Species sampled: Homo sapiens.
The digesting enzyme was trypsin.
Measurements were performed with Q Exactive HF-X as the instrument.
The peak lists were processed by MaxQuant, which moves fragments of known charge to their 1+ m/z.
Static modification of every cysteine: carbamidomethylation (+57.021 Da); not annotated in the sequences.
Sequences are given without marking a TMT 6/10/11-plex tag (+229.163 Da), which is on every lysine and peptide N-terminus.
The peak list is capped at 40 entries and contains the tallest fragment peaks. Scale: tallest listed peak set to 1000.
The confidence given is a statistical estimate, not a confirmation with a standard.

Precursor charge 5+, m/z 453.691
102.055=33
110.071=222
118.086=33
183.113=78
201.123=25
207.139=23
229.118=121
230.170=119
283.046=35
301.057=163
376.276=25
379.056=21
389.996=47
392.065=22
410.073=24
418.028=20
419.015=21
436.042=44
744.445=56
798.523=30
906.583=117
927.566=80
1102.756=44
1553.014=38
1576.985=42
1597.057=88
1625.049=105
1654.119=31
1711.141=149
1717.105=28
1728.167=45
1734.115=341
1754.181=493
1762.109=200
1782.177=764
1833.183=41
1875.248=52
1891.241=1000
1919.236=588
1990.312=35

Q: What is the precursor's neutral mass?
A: It is 2263.419 Da, since (m/z − 1.00728) × 5 gives that value.

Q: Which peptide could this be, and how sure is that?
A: SKAKPPKGAHVEV
Posterior probability: 0.99

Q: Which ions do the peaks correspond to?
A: a10 1891.241; b9 1782.177; b10 1919.236; a9 1754.181; imm. H 110.071; b8 1711.141; y2-H2O 229.118; intact tag 230.170; b4 1102.756; imm. E 102.055; y1 118.086; b7 1654.119

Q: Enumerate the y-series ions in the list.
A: y1.

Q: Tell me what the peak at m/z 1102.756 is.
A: Identity of m/z 1102.756: b4 - the first 4 residues (SKAK), charge 1+.

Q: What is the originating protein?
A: Structural maintenance of chromosomes protein 2 (SMC2, O95347), residues 1185 to 1197.